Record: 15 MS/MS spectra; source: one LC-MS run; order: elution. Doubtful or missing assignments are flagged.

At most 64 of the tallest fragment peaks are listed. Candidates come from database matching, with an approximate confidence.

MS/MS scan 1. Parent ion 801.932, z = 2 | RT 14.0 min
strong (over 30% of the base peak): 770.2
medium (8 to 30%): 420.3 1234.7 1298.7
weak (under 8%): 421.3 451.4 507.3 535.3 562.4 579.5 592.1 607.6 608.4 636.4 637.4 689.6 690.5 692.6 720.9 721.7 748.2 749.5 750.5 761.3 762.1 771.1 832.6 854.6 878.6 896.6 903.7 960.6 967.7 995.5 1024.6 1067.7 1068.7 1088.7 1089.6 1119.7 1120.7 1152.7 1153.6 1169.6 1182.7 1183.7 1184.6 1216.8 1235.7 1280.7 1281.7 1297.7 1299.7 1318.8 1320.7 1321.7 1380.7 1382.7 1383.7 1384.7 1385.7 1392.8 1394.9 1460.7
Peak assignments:
451.4 y1
854.6 y4
967.7 y5
1183.7 y7
420.3 b1
636.4 b3
749.5 b4
896.6 b5
1152.7 b7
562.4 y2-NH3
690.5 y3-NH3
421.3 b1 isotope
637.4 b3 isotope
750.5 b4 isotope
1153.6 b7 isotope
1184.6 y7 isotope
Shortlist:
* [+304.2054]-DSEIM[+15.9949]QQK[+304.2054] (0.99)
Chemical formula: C53[13C]14H115N17[15N]2O23S
Theoretical neutral mass: 1601.8544 Da
Intensity explained: 22%

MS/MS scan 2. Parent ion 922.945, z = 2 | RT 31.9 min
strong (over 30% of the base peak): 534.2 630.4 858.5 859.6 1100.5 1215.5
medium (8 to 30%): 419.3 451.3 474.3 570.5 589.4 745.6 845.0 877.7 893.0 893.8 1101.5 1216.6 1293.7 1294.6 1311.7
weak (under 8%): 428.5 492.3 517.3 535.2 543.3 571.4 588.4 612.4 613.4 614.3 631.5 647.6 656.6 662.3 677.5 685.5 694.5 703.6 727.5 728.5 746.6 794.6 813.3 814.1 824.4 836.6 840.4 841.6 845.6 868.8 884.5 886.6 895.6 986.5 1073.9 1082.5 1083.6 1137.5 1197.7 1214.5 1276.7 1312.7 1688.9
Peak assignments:
630.4 y5
745.6 y6
1311.7 y10
419.3 b1
534.2 b2
662.3 b3
1100.5 b6
1215.5 b7
612.4 y5-H2O
613.4 y5-NH3
727.5 y6-H2O
1293.7 y10-H2O
1082.5 b6-H2O
1083.6 b6-NH3
535.2 b2 isotope
631.5 y5 isotope
746.6 y6 isotope
1101.5 b6 isotope
1216.6 b7 isotope
1312.7 y10 isotope
Shortlist:
* [+304.2054]-NDQC[+57.0215]YDDIRVSR (0.99)
Chemical formula: C68[13C]7H121N24[15N]O27S
Theoretical neutral mass: 1843.8790 Da
Intensity explained: 41%

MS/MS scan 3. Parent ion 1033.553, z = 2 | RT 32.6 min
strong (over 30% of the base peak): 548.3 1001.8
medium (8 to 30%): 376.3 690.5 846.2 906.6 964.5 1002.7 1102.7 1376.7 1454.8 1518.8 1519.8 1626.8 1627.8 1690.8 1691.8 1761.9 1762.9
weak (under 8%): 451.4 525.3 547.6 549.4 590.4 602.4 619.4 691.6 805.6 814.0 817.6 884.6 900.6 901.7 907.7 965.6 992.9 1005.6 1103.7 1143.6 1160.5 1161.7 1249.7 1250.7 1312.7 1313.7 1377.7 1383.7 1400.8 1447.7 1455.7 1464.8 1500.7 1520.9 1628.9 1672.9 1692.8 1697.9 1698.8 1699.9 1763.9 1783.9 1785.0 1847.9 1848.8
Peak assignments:
451.4 y1
548.3 y2
619.4 y3
690.5 y4
805.6 y5
906.6 y6
1005.6 y7
1102.7 y8
1249.7 y9
1464.8 y12
1690.8 y14
846.2 y14^2
376.3 b1
817.6 b6
964.5 b7
1160.5 b9
1376.7 b11
1447.7 b12
1518.8 b13
1672.9 y14-H2O
1143.6 b9-NH3
1500.7 b13-H2O
549.4 y2 isotope
691.6 y4 isotope
907.7 y6 isotope
965.6 b7 isotope
1103.7 y8 isotope
1161.7 b9 isotope
1250.7 y9 isotope
1377.7 b11 isotope
1519.8 b13 isotope
1691.8 y14 isotope
Shortlist:
* [+304.2054]-APEGSAM[+15.9949]PVTDAAPK[+304.2054] (0.99)
Chemical formula: C75[13C]14H148N22[15N]2O29S
Theoretical neutral mass: 2065.0975 Da
Intensity explained: 52%

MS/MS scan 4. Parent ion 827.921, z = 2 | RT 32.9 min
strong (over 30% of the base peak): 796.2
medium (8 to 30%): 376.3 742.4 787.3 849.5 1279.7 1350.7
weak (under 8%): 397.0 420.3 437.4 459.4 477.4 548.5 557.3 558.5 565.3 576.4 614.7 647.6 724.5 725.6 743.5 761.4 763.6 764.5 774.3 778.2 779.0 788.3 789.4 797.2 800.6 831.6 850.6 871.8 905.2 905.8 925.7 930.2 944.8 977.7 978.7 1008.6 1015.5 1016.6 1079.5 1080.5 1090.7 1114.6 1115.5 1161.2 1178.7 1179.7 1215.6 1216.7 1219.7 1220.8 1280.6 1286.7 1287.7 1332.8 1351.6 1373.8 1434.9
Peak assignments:
565.3 y4
1008.6 y8
1079.5 y9
1178.7 y10
1279.7 y11
376.3 b1
477.4 b2
576.4 b3
647.6 b4
849.5 b6
977.7 b7
1090.7 b8
1219.7 b9
459.4 b2-H2O
558.5 b3-H2O
850.6 b6 isotope
978.7 b7 isotope
1080.5 y9 isotope
1179.7 y10 isotope
1220.8 b9 isotope
1280.6 y11 isotope
Shortlist:
* [+304.2054]-ATVASDQIEM[+15.9949]NR (0.99)
Chemical formula: C60[13C]7H115N20[15N]O25S
Theoretical neutral mass: 1653.8299 Da
Intensity explained: 28%

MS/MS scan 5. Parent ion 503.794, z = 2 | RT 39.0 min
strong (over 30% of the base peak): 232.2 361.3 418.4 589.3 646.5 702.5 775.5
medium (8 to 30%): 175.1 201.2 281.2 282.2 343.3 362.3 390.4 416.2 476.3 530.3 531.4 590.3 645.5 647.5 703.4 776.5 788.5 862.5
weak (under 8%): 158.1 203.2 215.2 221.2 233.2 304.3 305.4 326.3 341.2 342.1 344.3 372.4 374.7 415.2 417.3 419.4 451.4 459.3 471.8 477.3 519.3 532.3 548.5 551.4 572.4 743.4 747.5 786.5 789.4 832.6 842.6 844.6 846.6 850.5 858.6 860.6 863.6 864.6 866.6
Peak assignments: none
Shortlist: unknown

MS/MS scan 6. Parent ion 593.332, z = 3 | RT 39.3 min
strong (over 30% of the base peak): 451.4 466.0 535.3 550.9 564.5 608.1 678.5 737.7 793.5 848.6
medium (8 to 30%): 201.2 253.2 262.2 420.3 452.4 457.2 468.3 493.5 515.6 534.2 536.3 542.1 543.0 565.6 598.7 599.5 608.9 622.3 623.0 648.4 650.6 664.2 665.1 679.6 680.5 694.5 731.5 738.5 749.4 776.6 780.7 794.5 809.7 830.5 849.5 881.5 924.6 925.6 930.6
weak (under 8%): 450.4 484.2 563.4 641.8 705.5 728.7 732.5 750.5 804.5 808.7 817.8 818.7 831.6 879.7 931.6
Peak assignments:
451.4 y1
564.5 y2
678.5 y3
793.5 y4
930.6 y5
466.0 y5^2
515.6 y6^2
420.3 b1
535.3 b2
648.4 b3
749.4 b4
848.6 b5
493.5 b6^2
550.9 b7^2
608.1 b8^2
731.5 b4-H2O
830.5 b5-H2O
452.4 y1 isotope
536.3 b2 isotope
565.6 y2 isotope
679.6 y3 isotope
732.5 b4-H2O isotope
750.5 b4 isotope
794.5 y4 isotope
831.6 b5-H2O isotope
849.5 b5 isotope
931.6 y5 isotope
Shortlist:
* [+304.2054]-DDITVHDNIK[+304.2054] (0.99)
Chemical formula: C63[13C]14H128N20[15N]2O25
Theoretical neutral mass: 1776.9831 Da
Intensity explained: 63%

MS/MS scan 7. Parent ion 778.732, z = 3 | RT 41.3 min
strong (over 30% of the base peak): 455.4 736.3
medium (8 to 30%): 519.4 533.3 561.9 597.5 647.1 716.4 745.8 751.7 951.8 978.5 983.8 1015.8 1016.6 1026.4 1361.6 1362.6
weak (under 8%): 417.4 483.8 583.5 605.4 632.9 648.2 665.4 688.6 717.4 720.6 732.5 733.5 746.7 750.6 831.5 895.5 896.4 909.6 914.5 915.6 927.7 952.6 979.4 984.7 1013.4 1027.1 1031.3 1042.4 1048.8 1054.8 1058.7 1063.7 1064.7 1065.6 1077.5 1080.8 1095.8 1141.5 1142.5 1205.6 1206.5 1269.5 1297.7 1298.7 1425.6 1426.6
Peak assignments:
417.4 y3
895.5 y7
1042.4 y8
1141.5 y9
1269.5 y11
1425.6 y13
909.6 b3
455.4 b3^2
483.8 b4^2
1065.6 b5
533.3 b5^2
561.9 b6^2
597.5 b7^2
647.1 b8^2
720.6 b9^2
1015.8 b14^2
1080.8 b15^2
896.4 y7 isotope
1142.5 y9 isotope
1426.6 y13 isotope
Shortlist:
* [+304.2054]-GK[+304.2054]DGVGAVM[+15.9949]DSM[+15.9949]ELER (0.99)
Chemical formula: C82[13C]14H164N26[15N]2O34S2
Theoretical neutral mass: 2333.1817 Da
Intensity explained: 37%

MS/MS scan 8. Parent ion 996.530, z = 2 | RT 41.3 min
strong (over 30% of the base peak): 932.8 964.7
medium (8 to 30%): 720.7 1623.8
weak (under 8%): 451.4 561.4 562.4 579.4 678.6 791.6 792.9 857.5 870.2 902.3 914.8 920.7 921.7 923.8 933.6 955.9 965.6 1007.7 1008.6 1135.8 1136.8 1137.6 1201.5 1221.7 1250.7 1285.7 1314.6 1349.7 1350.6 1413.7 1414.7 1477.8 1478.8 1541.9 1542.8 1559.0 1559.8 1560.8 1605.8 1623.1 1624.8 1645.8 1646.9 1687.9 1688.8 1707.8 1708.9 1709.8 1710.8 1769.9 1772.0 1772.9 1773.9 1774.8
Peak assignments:
451.4 y1
579.4 y2
678.6 y3
791.6 y4
920.7 y5
1007.7 y6
720.7 y7^2
902.3 y10^2
1314.6 b8
1413.7 b9
1541.9 b10
562.4 y2-NH3
1008.6 y6 isotope
1414.7 b9 isotope
1542.8 b10 isotope
Shortlist:
* [+42.0106]-M[+15.9949]TM[+15.9949]DK[+304.2054]SELVQK[+304.2054] (0.90)
Chemical formula: C70[13C]14H146N20[15N]2O28S2
Theoretical neutral mass: 1991.0529 Da
Intensity explained: 18%

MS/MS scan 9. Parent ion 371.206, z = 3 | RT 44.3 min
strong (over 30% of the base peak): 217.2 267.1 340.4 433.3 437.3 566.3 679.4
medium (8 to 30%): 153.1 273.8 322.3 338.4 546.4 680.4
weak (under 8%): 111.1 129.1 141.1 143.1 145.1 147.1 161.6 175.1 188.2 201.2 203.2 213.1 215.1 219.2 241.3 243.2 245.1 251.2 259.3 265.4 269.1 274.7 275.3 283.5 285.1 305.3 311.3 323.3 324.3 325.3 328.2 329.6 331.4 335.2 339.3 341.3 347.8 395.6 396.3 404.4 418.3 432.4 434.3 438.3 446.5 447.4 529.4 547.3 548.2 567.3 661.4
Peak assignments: none
Shortlist: no peptide assigned

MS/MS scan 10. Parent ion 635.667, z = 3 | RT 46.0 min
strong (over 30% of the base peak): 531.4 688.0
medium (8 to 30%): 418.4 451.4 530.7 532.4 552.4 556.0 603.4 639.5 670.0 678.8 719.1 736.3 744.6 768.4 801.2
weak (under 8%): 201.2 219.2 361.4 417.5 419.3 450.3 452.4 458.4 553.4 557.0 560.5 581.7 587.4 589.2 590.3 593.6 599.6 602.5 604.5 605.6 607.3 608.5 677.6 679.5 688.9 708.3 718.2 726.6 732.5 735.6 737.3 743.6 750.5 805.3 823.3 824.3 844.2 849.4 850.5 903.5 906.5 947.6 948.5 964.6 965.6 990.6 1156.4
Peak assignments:
451.4 y1
552.4 y2
639.5 y3
768.4 y4
458.4 y5^2
688.0 y9^2
744.6 y10^2
418.4 b1
531.4 b2
743.6 b4
903.5 b5
990.6 b6
677.6 b9^2
750.5 y4-H2O
678.8 y9-H2O^2
719.1 b10-H2O^2
419.3 b1 isotope
532.4 b2 isotope
553.4 y2 isotope
Shortlist:
* [+304.2054]-IIPDC[+57.0215]SM[+15.9949]ESTK[+304.2054] (0.99)
Chemical formula: C66[13C]14H137N19[15N]2O27S2
Theoretical neutral mass: 1903.9845 Da
Intensity explained: 56%

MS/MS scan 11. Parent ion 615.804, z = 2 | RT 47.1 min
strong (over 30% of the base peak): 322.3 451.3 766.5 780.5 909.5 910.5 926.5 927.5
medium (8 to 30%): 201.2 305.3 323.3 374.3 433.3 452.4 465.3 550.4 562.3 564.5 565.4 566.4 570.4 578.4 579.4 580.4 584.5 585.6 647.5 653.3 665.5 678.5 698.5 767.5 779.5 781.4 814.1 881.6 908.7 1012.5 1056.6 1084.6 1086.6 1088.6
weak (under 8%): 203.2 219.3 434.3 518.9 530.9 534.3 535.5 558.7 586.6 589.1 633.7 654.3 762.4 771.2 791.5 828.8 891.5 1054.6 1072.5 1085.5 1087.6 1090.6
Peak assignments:
322.3 y2
451.3 y3
566.4 y4
653.3 y5
766.5 y6
465.3 b1
578.4 b2
665.5 b3
780.5 b4
909.5 b5
1056.6 b6
305.3 y2-NH3
433.3 y3-H2O
647.5 b3-H2O
762.4 b4-H2O
891.5 b5-H2O
550.4 a2
881.6 a5
452.4 y3 isotope
654.3 y5 isotope
767.5 y6 isotope
781.4 b4 isotope
910.5 b5 isotope
Shortlist:
* [+304.2054]-C[+57.0215]LSDEFR (0.90)
Chemical formula: C45[13C]7H83N14[15N]O17S
Theoretical neutral mass: 1229.6017 Da
Intensity explained: 57%

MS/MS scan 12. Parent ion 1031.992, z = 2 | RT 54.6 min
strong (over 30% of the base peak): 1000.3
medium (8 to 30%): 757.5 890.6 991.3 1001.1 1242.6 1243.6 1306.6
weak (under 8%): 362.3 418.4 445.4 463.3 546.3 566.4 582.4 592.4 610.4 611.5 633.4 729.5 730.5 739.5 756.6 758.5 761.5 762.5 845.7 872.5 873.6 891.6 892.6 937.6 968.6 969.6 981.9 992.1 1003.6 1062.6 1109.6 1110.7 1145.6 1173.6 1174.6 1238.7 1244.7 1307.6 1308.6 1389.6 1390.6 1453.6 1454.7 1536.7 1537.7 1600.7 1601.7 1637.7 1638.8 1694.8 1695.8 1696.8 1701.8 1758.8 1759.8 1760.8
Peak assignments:
546.3 y5
633.4 y6
761.5 y8
890.6 y9
1062.6 y11
1306.6 y13
1453.6 y14
362.3 b1
463.3 b2
610.4 b3
757.5 b4
1173.6 b8
592.4 b3-H2O
582.4 a3
729.5 a4
611.5 b3 isotope
758.5 b4 isotope
762.5 y8 isotope
891.6 y9 isotope
1174.6 b8 isotope
1307.6 y13 isotope
1454.7 y14 isotope
Shortlist:
* [+304.2054]-GTFFPM[+15.9949]GDEGASSQVGR (0.99)
Chemical formula: C81[13C]7H135N24[15N]O30S
Theoretical neutral mass: 2061.9733 Da
Intensity explained: 31%

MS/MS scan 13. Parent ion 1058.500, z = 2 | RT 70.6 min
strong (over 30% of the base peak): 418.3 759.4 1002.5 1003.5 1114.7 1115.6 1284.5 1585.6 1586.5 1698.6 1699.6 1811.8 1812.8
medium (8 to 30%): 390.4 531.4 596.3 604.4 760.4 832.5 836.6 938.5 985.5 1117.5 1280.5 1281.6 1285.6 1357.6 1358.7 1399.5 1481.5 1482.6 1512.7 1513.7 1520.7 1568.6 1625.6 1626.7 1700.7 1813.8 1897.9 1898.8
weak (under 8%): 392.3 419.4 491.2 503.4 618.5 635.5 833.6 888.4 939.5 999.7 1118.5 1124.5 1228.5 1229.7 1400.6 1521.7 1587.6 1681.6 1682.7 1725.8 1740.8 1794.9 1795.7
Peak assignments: none
Shortlist: not identified

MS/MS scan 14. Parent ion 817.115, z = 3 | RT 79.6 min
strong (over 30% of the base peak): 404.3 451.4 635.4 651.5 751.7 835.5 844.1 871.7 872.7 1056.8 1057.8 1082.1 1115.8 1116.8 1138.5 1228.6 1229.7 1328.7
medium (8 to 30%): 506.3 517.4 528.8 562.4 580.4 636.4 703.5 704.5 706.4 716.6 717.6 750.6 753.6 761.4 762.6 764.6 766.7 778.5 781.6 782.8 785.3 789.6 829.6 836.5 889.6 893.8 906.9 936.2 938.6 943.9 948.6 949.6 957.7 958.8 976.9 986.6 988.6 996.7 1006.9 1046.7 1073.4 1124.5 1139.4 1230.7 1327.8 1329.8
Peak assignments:
506.3 y4
635.4 y5
706.4 y6
835.5 y7
948.6 y8
716.6 b4
829.6 b5
957.7 b6
1056.8 b7
751.7 b11^2
1138.5 b18^2
636.4 y5 isotope
717.6 b4 isotope
836.5 y7 isotope
958.8 b6 isotope
1057.8 b7 isotope
Shortlist:
* [+304.2054]-QALVLQVSTQELEAEM[+15.9949]ALR (0.90)
Chemical formula: C98[13C]7H181N28[15N]O35S
Theoretical neutral mass: 2448.3201 Da
Intensity explained: 31%

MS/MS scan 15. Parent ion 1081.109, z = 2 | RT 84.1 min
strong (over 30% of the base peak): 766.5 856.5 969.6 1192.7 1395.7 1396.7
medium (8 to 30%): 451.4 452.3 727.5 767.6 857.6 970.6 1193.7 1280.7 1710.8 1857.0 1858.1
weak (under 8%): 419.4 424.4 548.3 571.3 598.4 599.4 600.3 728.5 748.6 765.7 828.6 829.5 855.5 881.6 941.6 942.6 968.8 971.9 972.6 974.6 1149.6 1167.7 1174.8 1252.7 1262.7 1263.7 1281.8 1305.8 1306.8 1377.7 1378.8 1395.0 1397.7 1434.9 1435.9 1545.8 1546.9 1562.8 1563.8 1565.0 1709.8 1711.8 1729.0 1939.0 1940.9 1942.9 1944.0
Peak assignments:
451.4 y1
598.4 y2
766.5 y4
881.6 y5
548.3 y7^2
1192.7 y8
1305.8 y9
1434.9 y10
1562.8 y11
452.3 b1
599.4 b2
727.5 b3
856.5 b4
969.6 b5
1167.7 b7
1280.7 b8
1395.7 b9
1563.8 b11
1710.8 b12
748.6 y4-H2O
1174.8 y8-H2O
1149.6 b7-H2O
1262.7 b8-H2O
1377.7 b9-H2O
424.4 a1
571.3 a2
828.6 a4
941.6 a5
600.3 b2 isotope
728.5 b3 isotope
767.6 y4 isotope
857.6 b4 isotope
970.6 b5 isotope
1193.7 y8 isotope
1281.8 b8 isotope
1306.8 y9 isotope
1396.7 b9 isotope
1435.9 y10 isotope
1565.0 b11 isotope
1711.8 b12 isotope
Shortlist:
* [+304.2054]-FFQELPTLDPAFK[+304.2054] (0.99)
Chemical formula: C90[13C]14H157N21[15N]2O26
Theoretical neutral mass: 2160.2081 Da
Intensity explained: 86%

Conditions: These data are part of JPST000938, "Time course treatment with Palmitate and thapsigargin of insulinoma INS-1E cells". Taxonomy: Rattus rattus. The sample: material: INS-1E insulinoma cells; strain: INS-1E. Digested with trypsin. Instrument: LTQ Orbitrap Velos; fragmentation: CID. Low-resolution MS/MS; allow 0.5 m/z on fragment masses.